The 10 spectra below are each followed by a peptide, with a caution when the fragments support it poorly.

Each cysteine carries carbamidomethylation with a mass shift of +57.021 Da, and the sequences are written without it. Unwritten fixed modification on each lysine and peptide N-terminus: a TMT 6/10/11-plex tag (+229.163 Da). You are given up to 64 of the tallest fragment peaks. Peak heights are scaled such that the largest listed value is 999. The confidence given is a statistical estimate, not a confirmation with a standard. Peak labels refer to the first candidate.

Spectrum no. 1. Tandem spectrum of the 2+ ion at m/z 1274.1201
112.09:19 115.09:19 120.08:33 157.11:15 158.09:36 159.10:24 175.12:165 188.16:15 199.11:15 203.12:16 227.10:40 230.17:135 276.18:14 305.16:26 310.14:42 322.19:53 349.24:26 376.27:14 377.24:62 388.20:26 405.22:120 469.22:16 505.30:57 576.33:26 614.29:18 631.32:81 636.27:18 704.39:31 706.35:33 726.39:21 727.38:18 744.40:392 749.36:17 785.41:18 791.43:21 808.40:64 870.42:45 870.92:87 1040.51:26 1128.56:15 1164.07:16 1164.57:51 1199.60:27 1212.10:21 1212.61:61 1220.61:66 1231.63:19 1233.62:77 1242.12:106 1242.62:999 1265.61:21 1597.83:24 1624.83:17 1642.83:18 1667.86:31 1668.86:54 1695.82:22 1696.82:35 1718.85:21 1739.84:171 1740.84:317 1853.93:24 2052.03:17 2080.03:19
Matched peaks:
mz,ion
112.09,imm R-NH3
120.08,imm F
157.11,y(1)-H2O
158.09,y(1)-NH3
175.12,y(1)
230.17,tag ion
305.16,y(2)-NH3
322.19,y(2)
349.24,a(1)
377.24,b(1)
405.22,y(3)-CH4SO
469.22,y(3)
505.30,b(2)
576.33,b(3)
631.32,y(5)-CH4SO
704.39,b(4)
791.43,b(5)
Rank 1: FQAQSLGTTYVYDFPEM(ox)FR selected as M+2
How sure: 0.90
Share of listed intensity explained: 22%; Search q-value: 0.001; Residues the ladder does not order: L6-E16

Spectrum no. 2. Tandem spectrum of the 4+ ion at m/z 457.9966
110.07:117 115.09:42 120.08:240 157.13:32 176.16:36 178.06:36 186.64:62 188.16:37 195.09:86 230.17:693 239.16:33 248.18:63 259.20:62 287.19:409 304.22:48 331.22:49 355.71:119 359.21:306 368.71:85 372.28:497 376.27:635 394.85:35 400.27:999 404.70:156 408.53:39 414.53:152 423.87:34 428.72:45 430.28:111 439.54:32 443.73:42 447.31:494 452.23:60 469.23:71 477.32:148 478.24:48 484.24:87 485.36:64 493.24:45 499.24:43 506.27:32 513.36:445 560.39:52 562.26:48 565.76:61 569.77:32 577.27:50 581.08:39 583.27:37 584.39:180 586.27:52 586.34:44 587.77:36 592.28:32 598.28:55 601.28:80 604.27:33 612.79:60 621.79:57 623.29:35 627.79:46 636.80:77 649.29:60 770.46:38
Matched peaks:
mz,ion
230.17,tag ion
259.20,a(1)
287.19,b(1)
372.28,a(2)
376.27,y(1)
400.27,b(2)
430.28,y(2)-NH3
447.31,y(2)
485.36,a(3)
513.36,b(3)
560.39,y(3)
584.39,b(4)
587.77,y(9)(2+)
623.29,y(10)(2+)
770.46,b(6)
Rank 1: GILAADESTGSIAK and a calcium ion in place of two protons (+37.947 Da), position not fixed by the fragments
How sure: 0.90

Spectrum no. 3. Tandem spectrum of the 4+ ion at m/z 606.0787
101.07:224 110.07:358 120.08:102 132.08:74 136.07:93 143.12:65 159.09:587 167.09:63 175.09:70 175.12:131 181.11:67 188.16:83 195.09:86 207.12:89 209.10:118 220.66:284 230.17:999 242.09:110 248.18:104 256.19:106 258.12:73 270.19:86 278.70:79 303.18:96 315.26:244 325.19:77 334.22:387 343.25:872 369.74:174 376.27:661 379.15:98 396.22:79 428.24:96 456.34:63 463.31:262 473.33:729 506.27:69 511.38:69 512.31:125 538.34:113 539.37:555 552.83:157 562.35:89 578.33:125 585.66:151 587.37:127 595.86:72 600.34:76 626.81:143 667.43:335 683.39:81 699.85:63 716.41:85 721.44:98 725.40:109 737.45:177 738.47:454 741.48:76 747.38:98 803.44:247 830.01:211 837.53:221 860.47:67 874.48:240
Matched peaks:
mz,ion
101.07,imm Q
110.07,imm H
159.09,imm W
167.09,GH-CO internal
181.11,HA-CO internal
195.09,GH internal
209.10,HA internal
230.17,tag ion
258.12,WA internal
315.26,a(1)
325.19,PVQ internal
343.25,b(1)
376.27,y(1)
396.22,PVQA internal
473.33,y(2)
506.27,y(7)(2+)
511.38,a(3)
539.37,b(3)
587.37,y(3)
626.81,y(9)-H2O(2+)
667.43,b(4)
699.85,y(11)(2+)
716.41,y(4)
721.44,b(5)-NH3
738.47,b(5)
803.44,y(5)
837.53,b(6)
874.48,y(6)
Rank 1: IPVQAVWAGW(ox)GHASENPK
How sure: 0.65
Competing matches: other - 0.35

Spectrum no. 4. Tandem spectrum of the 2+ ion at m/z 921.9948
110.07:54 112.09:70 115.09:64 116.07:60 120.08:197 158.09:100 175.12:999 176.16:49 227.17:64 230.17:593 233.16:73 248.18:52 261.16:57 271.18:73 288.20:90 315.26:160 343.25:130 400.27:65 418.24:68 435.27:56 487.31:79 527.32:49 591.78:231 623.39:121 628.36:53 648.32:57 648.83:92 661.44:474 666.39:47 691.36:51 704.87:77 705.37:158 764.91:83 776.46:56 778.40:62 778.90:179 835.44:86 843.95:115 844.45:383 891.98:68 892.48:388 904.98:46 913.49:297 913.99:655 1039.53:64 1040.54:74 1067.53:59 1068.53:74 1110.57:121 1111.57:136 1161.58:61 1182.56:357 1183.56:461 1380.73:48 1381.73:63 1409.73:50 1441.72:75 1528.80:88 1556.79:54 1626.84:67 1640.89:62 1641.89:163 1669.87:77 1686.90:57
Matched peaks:
mz,ion
112.09,imm R-NH3
120.08,imm F
158.09,y(1)-NH3
175.12,y(1)
230.17,tag ion
271.18,y(2)-NH3
288.20,y(2)
315.26,a(1)
343.25,b(1)
400.27,b(2)
418.24,y(3)-NH3
435.27,y(3)
487.31,b(3)
661.44,y(5)
776.46,y(6)
913.49,prec-NH3(2+)
1039.53,a(8)
1040.54,a(8) isotope
1067.53,b(8)
1068.53,b(8) isotope
1182.56,b(9)
1183.56,b(9) isotope
Rank 1: IGSFGPQEDLLFLR with a sodium ion in place of a proton (+21.982 Da) (unlocalised)
How sure: 0.90

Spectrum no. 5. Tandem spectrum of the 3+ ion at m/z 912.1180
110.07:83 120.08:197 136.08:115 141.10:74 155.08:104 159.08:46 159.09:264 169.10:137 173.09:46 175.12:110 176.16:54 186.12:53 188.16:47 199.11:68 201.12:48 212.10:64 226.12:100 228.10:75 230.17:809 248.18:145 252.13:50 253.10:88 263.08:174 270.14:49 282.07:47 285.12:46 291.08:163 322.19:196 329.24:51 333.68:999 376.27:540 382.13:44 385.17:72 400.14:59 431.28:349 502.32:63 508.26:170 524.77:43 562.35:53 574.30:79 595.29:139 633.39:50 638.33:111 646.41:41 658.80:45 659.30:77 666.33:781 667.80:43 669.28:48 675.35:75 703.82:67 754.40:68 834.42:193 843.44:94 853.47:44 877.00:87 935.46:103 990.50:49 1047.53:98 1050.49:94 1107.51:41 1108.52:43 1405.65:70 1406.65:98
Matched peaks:
mz,ion
120.08,imm F
175.12,y(1)
230.17,tag ion
322.19,y(2)
431.28,a(2)
574.30,b(3)
675.35,b(4)
843.44,b(6)
990.50,b(7)
1047.53,b(8)
1405.65,y(14)
1406.65,y(14) isotope
Rank 1: TQDTPAFGPALPEGGGPFAANADFR selected as M+1
How sure: 0.85
Competing matches: other - 0.15
Share of listed intensity explained: 26%; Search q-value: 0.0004; Residues the ladder does not order: T1-D3, P5-A6, P9-L11, P12-D23

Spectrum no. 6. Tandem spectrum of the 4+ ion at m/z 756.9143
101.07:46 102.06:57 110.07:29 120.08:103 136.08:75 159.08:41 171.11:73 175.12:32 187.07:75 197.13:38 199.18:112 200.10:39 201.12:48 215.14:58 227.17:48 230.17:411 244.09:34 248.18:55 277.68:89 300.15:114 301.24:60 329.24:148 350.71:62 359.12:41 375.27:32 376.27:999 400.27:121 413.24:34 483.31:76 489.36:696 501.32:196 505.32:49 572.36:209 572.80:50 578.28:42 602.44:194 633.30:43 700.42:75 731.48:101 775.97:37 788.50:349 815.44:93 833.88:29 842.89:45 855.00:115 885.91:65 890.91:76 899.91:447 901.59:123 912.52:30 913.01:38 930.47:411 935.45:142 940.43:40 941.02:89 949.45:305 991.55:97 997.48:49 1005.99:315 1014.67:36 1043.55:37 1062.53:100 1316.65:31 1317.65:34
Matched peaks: no assignments
Rank 1: no peptide assigned

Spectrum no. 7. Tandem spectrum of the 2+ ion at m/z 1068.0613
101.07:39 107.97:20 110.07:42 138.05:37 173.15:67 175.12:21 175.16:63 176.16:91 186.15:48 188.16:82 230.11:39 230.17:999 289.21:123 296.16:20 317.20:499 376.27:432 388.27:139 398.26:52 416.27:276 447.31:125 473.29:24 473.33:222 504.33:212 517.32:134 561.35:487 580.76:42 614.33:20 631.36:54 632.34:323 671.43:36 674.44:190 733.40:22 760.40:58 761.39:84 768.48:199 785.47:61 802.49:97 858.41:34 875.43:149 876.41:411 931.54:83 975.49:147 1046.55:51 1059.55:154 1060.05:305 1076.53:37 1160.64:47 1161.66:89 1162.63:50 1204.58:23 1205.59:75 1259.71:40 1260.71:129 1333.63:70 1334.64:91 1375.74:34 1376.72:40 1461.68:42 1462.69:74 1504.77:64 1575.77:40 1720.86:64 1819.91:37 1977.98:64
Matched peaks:
mz,ion
101.07,imm Q
230.11,TQ internal
230.17,tag ion
289.21,a(1)
317.20,b(1)
376.27,y(1)
388.27,a(2)
398.26,b(2)-H2O
416.27,b(2)
447.31,y(2)
504.33,y(3)
517.32,b(3)
561.35,y(4)
614.33,b(4)-H2O
632.34,b(4)
674.44,y(5)
761.39,b(5)
785.47,y(6)-NH3
802.49,y(6)
858.41,b(6)-H2O
876.41,b(6)
931.54,y(7)
975.49,b(7)
1059.55,prec-NH3(2+)
1060.05,prec-NH3(2+) isotope
1076.53,b(8)
1160.64,y(9)
1204.58,b(9)
1259.71,y(10)
1333.63,b(10)
1334.64,b(10) isotope
1461.68,b(11)
1462.69,b(11) isotope
Rank 1: SVTN(deam)EDVTQEQLGGAK
How sure: 0.85
Competing matches: other - 0.15
Share of listed intensity explained: 74%; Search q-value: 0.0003; Residues the ladder does not order: none

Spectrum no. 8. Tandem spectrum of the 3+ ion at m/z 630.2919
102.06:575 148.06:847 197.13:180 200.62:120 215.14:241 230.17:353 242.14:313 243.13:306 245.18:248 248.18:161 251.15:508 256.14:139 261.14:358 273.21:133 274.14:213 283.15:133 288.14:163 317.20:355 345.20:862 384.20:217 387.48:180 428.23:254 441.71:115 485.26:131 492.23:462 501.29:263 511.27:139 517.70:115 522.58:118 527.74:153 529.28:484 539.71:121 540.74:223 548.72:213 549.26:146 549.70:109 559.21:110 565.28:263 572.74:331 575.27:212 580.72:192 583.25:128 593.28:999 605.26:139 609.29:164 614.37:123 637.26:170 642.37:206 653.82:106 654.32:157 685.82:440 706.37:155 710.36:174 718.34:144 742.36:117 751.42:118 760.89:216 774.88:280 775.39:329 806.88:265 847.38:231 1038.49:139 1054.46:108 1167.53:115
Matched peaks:
mz,ion
102.06,imm E
148.06,y(1)
230.17,tag ion
243.13,y(2)-H2O
261.14,y(2)
317.20,a(1)
345.20,b(1)
428.23,b(2)-CH4SO
492.23,b(2)
529.28,b(3)-CH4SO
565.28,a(3)
575.27,b(3)-H2O
593.28,b(3)
642.37,b(4)-CH4SO
706.37,b(4)
Rank 1: DM(ox)TLEGDDLILEIE and a potassium ion in place of a proton (+37.956 Da), position not fixed by the fragments
How sure: 0.90

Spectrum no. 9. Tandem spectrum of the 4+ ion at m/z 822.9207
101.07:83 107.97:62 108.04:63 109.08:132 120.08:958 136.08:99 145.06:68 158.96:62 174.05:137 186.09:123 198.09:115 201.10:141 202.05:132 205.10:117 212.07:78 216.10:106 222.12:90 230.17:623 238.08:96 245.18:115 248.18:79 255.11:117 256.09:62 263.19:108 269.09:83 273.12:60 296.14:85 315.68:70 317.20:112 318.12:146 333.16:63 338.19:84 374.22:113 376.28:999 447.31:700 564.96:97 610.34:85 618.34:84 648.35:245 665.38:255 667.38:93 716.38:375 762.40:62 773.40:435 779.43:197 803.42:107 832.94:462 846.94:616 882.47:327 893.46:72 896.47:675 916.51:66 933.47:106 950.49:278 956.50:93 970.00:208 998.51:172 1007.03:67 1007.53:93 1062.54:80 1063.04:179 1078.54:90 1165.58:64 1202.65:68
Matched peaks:
mz,ion
101.07,imm Q
120.08,imm F
145.06,SG internal
186.09,GQ internal
198.09,QS-H2O internal
205.10,FG internal
216.10,QS internal
230.17,tag ion
255.11,GQS-H2O internal
273.12,GQS internal
317.20,b(1)
333.16,FGQ internal
374.22,b(2)
376.28,y(1)
447.31,y(2)
610.34,b(9)(2+)
618.34,b(4)
648.35,y(3)-NH3
665.38,y(3)
716.38,b(11)(2+)
762.40,y(4)-NH3
773.40,b(12)(2+)
779.43,y(4)
803.42,b(6)
846.94,b(13)(2+)
893.46,y(5)
896.47,b(14)(2+)
916.51,b(7)
933.47,y(6)-NH3
950.49,y(6)
970.00,b(15)(2+)
998.51,b(16)(2+)
1062.54,b(17)(2+)
1063.04,b(17)(2+) isotope
1078.54,y(8)
1165.58,y(9)
1202.65,b(9)-NH3
Rank 1: SGPFGQIFRPDNFVFGQSGAGNNW(diox)AK
How sure: 0.90
Share of listed intensity explained: 74%; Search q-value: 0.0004; Residues the ladder does not order: P3-F4, G5-Q6, F8-R9, P10-D11, G19-A20

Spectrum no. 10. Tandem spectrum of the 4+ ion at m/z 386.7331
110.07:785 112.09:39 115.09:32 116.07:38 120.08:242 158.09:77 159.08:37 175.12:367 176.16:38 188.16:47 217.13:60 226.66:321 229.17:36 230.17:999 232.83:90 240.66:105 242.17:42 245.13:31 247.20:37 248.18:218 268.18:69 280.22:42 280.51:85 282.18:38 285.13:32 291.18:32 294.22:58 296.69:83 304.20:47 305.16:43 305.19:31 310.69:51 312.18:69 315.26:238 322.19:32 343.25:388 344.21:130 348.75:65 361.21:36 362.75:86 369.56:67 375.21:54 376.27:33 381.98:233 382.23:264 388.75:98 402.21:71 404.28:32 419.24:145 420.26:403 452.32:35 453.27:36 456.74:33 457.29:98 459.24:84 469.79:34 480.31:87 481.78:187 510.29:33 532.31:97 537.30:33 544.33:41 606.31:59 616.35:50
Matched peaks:
mz,ion
110.07,imm H
112.09,imm R-NH3
120.08,imm F
158.09,y(1)-NH3
159.08,TG internal
175.12,y(1)
217.13,PF-CO internal
230.17,tag ion
240.66,b(2)(2+)
245.13,PF internal
282.18,b(3)-H2O(2+)
291.18,b(3)(2+)
305.16,y(2)-NH3
310.69,b(4)-H2O(2+)
315.26,a(1)
322.19,y(2)
343.25,b(1)
375.21,b(5)-H2O(2+)
381.98,prec-H2O(4+)
382.23,prec-H2O(4+) isotope
388.75,y(4)(2+)
402.21,y(3)-NH3
419.24,y(3)
452.32,a(2)
453.27,y(5)(2+)
480.31,b(2)
481.78,y(6)(2+)
532.31,y(7)(2+)
544.33,GEK internal
Rank 1: IHTGEKPFR selected as M+1
How sure: 0.99
Share of listed intensity explained: 65%; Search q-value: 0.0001; Residues the ladder does not order: none

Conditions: Sample source (organism): Mus musculus. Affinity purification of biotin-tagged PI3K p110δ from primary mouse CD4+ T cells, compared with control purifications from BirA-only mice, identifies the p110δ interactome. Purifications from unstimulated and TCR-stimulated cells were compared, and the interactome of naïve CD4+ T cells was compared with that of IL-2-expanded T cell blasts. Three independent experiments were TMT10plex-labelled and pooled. The sample: material: CD4+ T cell blasts; extract: streptavidin affinity purification; mixed: p110δ-AviTag vs control pull-down, unstimulated vs TCR-stimulated. The peptides result from digestion with trypsin. Data were collected with HCD fragmentation on Q Exactive Plus.